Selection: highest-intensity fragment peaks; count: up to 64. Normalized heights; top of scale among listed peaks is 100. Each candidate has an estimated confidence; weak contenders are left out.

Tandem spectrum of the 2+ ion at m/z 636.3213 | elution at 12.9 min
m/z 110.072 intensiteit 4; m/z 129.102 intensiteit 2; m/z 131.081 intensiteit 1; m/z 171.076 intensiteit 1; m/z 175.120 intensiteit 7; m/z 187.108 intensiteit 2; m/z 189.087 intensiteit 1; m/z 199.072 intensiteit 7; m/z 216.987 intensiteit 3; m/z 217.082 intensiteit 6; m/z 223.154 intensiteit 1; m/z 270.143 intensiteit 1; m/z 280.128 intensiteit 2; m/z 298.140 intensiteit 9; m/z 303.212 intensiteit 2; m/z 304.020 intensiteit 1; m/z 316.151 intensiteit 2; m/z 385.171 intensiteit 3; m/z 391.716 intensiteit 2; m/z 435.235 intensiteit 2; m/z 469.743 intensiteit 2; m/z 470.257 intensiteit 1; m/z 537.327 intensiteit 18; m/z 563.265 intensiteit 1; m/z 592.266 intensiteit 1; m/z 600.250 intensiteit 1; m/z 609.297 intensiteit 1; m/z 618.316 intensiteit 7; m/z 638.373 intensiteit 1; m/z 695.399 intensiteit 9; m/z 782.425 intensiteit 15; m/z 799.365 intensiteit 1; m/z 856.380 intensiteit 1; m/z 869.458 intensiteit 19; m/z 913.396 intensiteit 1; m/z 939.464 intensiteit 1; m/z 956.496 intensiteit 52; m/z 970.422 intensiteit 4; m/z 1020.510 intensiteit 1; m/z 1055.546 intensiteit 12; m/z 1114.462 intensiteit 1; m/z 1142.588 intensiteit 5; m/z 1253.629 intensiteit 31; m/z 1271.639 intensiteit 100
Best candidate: ESVSSSGTPHKR
Confidence: firm, 99%
Modifications: none
Chemical formula: C51H86N18O20
Calculated monoisotopic mass: 1270.6266 Da
Explained intensity: 81%
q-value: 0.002
Organism: Homo sapiens
Precursor neutral mass: 1270.628 Da
Peak annotations: precursor (1271.639), y9 (956.496), y8 (869.458), y4 (537.327), y7 (782.425), y10 (1055.546), y6 (695.399), b3-H2O (298.140), y1 (175.120), b2-H2O (199.072), b2 (217.082), y11 (1142.588), immonium H (110.072), b4-H2O (385.171), b3 (316.151), y8(2+) (435.235), y7(2+) (391.716), y2 (303.212), y9-H2O(2+) (469.743), internal-SV (187.108), y9-NH3 (939.464), a2 (189.087), y5 (638.373)

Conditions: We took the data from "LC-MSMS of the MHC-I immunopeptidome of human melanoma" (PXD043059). Origin (species): Homo sapiens. Conditions of this sample: extract: MHC class I immunoprecipitated peptides. These are peptides measured without any protease digest. Which instrument? orbitrap.